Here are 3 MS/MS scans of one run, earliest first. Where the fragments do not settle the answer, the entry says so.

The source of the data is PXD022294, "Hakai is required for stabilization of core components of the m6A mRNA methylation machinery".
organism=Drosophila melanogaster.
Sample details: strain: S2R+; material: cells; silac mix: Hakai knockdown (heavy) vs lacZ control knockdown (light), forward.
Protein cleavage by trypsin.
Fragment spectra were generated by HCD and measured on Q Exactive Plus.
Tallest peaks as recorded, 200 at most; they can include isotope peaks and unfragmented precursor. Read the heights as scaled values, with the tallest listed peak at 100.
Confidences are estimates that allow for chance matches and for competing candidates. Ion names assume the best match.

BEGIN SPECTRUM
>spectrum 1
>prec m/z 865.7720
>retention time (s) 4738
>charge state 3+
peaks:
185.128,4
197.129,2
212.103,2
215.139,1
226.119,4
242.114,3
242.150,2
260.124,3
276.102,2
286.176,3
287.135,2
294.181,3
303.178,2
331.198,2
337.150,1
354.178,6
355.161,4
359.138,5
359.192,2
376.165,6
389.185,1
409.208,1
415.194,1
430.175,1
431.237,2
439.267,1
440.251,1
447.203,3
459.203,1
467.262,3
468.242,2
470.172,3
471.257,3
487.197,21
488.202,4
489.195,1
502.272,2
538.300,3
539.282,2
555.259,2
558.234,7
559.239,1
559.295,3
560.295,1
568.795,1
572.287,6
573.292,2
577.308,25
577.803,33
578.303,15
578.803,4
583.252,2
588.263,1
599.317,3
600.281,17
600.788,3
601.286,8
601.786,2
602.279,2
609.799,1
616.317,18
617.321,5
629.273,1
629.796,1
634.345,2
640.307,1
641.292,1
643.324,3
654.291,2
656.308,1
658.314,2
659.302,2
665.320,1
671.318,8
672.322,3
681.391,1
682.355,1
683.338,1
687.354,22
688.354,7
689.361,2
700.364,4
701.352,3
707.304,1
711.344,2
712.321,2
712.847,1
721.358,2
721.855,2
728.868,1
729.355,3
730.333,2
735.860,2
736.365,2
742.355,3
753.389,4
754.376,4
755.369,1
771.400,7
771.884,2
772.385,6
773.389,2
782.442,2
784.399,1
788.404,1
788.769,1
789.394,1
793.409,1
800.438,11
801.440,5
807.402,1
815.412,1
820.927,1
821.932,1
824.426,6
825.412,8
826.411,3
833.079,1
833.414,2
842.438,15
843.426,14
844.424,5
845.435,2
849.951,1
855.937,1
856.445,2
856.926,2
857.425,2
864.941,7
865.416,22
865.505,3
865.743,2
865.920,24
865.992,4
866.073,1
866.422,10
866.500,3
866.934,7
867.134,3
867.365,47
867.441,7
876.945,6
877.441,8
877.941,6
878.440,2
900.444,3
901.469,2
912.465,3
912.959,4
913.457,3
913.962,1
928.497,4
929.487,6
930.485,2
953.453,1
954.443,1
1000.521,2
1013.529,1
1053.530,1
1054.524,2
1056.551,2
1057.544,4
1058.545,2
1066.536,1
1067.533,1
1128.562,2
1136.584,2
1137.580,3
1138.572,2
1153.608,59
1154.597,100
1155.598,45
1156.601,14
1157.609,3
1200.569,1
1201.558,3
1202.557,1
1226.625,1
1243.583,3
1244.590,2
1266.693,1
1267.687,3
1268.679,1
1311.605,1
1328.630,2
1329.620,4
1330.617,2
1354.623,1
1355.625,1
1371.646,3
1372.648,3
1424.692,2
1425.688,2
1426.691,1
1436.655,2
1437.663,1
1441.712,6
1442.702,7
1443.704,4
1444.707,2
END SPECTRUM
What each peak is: y2+ at 303.178 | y3+ at 431.237 | y4+ at 502.272 | y5+ at 559.295 | y6+ at 616.317 | y7+ at 687.354 | y8+ at 800.438 | y9+ at 929.487 | y10+ at 1000.521 | y11+ at 1057.544 | y12+ at 1154.597 | y12++ at 577.803 | y13+ at 1267.687 | y13++ at 634.345 | y15++ at 771.884 | y17++ at 877.441 | y18++ at 912.959 | b2+ at 185.128 | b3+ at 286.176 | b5+ at 471.257 | b6+ at 599.317 | b7+ at 700.364 | b8+ at 771.400 | b9+ at 842.438 | b11+ at 1053.530 | b12+ at 1200.569 | b13+ at 1328.630 | b14+ at 1441.712 | y9-NH3+ at 912.465 | y12-NH3+ at 1137.580 | y17-CH4SO++ at 845.435 | y21-NH3++ at 1054.524 | b7-H2O+ at 682.355 | b7-NH3+ at 683.338 | b8-H2O+ at 753.389 | b8-NH3+ at 754.376 | b9-H2O+ at 824.426 | b9-NH3+ at 825.412 | b13-NH3+ at 1311.605 | b14-NH3+ at 1424.692 | internal IT-H2O at 197.129 | internal PN at 212.103 | internal IT at 215.139 | internal PGA at 226.119 | internal QI at 242.150 | internal M[Oxidation]Q at 276.102 | internal TGQ at 287.135 | internal AAPN at 354.178 | internal PGAQ[Deamidated] at 355.161 | internal PNM[Oxidation] at 359.138 | internal M[Oxidation]QI at 389.185 | internal TGQQ at 415.194 | internal APNM[Oxidation] at 430.175 | internal PGAQ[Deamidated]I at 468.242 | internal PNM[Oxidation]Q at 487.197 | internal PGAQ[Deamidated]IA at 539.282 | internal PNM[Oxidation]QI at 600.281 | internal PNM[Oxidation]Q 13C at 488.202 | y5+ 13C at 560.295 | y12++ 13C at 578.303 | y12++ 13C2 at 578.803 | internal PNM[Oxidation]QI 13C at 601.286 | y6+ 13C at 617.321 | y7+ 13C at 688.354 | y7+ 13C2 at 689.361 | y8+ 13C at 801.440 | b9-NH3+ 13C at 826.411 | y17++ 13C at 877.941 | y17++ 13C2 at 878.440 | y18++ 13C at 913.457 | y18++ 13C2 at 913.962 | y9+ 13C at 930.485 | y11+ 13C at 1058.545 | y12+ 13C at 1155.598 | y12+ 13C2 at 1156.601 | y12+ 13C3 at 1157.609 | y13+ 13C at 1268.679 | b14-NH3+ 13C at 1425.688 | b14-NH3+ 13C2 at 1426.691
Top hit: AITGQQTAAPNM[Oxidation]QIPGAQ[Deamidated]IAGGAQQR (98%)
Calculated monoisotopic mass: 2594.2871 Da
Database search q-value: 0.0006
Protein match: Polyadenylate-binding protein (pAbp, P21187)
Measured neutral mass: 2594.294 Da
Order taken from the database: A1-I2, G4-Q5, P10-N11, Q25-R26

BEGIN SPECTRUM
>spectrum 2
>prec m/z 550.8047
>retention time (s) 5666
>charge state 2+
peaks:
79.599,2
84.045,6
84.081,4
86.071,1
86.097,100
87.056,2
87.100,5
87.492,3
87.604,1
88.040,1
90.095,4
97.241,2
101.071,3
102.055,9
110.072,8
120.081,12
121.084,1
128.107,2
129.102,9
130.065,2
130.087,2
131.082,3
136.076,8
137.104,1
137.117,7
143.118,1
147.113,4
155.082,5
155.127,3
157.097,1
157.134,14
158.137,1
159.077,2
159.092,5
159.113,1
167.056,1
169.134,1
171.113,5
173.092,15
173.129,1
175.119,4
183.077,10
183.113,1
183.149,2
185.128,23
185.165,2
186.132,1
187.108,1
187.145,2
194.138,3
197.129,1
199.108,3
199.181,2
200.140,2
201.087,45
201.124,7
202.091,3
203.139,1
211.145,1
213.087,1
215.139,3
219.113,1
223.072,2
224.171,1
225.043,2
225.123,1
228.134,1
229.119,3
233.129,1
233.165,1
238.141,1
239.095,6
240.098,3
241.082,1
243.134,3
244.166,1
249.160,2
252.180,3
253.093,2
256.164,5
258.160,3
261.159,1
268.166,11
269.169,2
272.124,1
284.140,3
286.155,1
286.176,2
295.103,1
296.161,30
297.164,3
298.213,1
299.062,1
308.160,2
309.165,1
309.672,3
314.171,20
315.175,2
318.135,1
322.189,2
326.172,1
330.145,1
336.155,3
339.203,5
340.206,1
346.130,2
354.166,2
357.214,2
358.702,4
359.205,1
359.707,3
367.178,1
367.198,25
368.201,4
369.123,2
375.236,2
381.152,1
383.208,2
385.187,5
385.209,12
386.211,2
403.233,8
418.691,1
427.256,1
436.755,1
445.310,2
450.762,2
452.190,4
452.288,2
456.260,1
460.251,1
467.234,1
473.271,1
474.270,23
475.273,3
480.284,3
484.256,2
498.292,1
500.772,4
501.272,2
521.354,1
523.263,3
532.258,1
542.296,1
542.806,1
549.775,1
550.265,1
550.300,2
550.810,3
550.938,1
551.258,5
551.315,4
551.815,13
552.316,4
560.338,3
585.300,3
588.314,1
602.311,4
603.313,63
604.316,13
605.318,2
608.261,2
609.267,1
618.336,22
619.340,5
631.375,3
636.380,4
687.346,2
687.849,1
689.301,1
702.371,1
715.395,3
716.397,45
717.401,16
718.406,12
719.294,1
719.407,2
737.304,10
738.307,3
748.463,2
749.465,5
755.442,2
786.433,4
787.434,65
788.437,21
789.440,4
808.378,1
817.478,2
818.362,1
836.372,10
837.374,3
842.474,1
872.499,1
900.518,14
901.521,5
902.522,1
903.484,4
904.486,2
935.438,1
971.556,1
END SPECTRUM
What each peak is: y1+ at 185.128 | y2+ at 256.164 | y3+ at 403.233 | y4+ at 474.270 | y5+ at 603.313 | y6+ at 716.397 | y6++ at 358.702 | y7+ at 787.434 | y8+ at 900.518 | y8++ at 450.762 | y9+ at 971.556 | b2+ at 201.087 | b3+ at 314.171 | b4+ at 385.209 | b5+ at 498.292 | y4-H2O+ at 456.260 | y5-H2O+ at 585.300 | b2-H2O+ at 183.077 | b3-H2O+ at 296.161 | b4-H2O+ at 367.198 | b5-H2O+ at 480.284 | a1+ at 102.055 | a2+ at 173.092 | a3+ at 286.176 | a4+ at 357.214 | internal IE-CO at 215.139 | internal AF at 219.113 | internal IE-H2O at 225.123 | internal IE at 243.134 | internal IAI at 298.213 | internal IAIE at 427.256 | immonium E-H2O at 84.045 | immonium L/I at 86.097 | immonium F at 120.081 | immonium L/I 13C at 87.100 | immonium F 13C at 121.084 | y1+ 13C at 186.132 | b2+ 13C at 202.091 | b3-H2O+ 13C at 297.164 | b3+ 13C at 315.175 | y6++ 13C at 359.205 | b4-H2O+ 13C at 368.201 | b4+ 13C at 386.211 | y4+ 13C at 475.273 | y5+ 13C at 604.316 | y5+ 13C2 at 605.318 | y6+ 13C at 717.401 | y6+ 13C2 at 718.406 | y6+ 13C3 at 719.407 | y7+ 13C at 788.437 | y7+ 13C2 at 789.440 | y8+ 13C at 901.521 | y8+ 13C2 at 902.522
Top hit: EAIAIEAFAR[Label:13C(6)15N(4)] (99%)
Calculated monoisotopic mass: 1099.5901 Da
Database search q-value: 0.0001
Protein match: T-complex protein 1 subunit beta (CCT2, Q9W392)
Measured neutral mass: 1099.595 Da
Order taken from the database: none

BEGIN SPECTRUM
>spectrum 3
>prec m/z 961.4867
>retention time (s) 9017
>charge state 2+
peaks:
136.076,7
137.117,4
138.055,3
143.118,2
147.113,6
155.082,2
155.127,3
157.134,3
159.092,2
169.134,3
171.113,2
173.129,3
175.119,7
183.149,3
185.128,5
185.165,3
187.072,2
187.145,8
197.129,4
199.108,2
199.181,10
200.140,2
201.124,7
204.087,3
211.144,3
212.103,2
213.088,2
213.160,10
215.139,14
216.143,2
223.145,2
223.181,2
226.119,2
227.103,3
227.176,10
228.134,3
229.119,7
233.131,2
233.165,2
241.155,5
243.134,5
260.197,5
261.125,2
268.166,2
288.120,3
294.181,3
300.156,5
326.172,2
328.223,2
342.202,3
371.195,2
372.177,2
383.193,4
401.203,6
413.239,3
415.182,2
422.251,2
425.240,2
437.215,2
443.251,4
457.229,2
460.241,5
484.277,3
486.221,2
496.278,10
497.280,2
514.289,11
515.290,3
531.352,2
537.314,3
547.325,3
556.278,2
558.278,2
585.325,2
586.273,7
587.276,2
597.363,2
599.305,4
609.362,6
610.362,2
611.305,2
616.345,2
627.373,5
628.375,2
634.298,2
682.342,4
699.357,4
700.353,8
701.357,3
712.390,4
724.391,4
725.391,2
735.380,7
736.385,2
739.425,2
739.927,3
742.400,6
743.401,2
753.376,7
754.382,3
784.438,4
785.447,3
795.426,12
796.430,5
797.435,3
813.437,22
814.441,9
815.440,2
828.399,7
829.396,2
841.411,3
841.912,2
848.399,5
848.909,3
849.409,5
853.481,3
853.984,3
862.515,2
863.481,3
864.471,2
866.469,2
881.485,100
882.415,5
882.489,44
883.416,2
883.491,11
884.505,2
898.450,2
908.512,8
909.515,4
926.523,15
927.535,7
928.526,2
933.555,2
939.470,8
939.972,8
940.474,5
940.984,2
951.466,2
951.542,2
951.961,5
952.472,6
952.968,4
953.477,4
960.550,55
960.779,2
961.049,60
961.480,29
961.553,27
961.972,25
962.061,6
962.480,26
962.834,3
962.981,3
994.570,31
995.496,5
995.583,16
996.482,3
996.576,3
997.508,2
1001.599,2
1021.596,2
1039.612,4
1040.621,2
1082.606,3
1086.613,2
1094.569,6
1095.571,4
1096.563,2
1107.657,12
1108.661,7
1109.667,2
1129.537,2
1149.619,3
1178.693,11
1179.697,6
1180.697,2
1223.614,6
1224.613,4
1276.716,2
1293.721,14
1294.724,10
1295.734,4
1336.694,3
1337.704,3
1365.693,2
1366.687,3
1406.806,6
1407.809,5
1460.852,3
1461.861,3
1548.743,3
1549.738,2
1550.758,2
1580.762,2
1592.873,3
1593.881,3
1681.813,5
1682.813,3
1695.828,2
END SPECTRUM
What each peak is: y1+ at 175.119 | y3+ at 437.215 | y6+ at 753.376 | y7+ at 882.415 | y8+ at 995.496 | y9+ at 1094.569 | y10+ at 1223.614 | y11+ at 1336.694 | y13+ at 1580.762 | y14+ at 1681.813 | y14++ at 841.411 | b2+ at 241.155 | b3+ at 342.202 | b4+ at 457.229 | b5+ at 586.273 | b6+ at 699.357 | b7+ at 828.399 | b2-H2O+ at 223.145 | a2+ at 213.160 | a5+ at 558.278 | prec-H2O++ at 952.472 | prec++ at 961.480 | b5+ 13C at 587.276 | y6+ 13C at 754.382 | b7+ 13C at 829.396 | y14++ 13C at 841.912 | y7+ 13C at 883.416 | prec-H2O++ 13C at 952.968 | prec-H2O++ 13C2 at 953.477 | y9+ 13C at 1095.571 | y10+ 13C at 1224.613 | y11+ 13C at 1337.704 | y14+ 13C at 1682.813
Top hit: [Delta:H(2)C(2)]-TLTDELEVIEGMKFDR (40%) or something else (60%)
Measured neutral mass: 1920.959 Da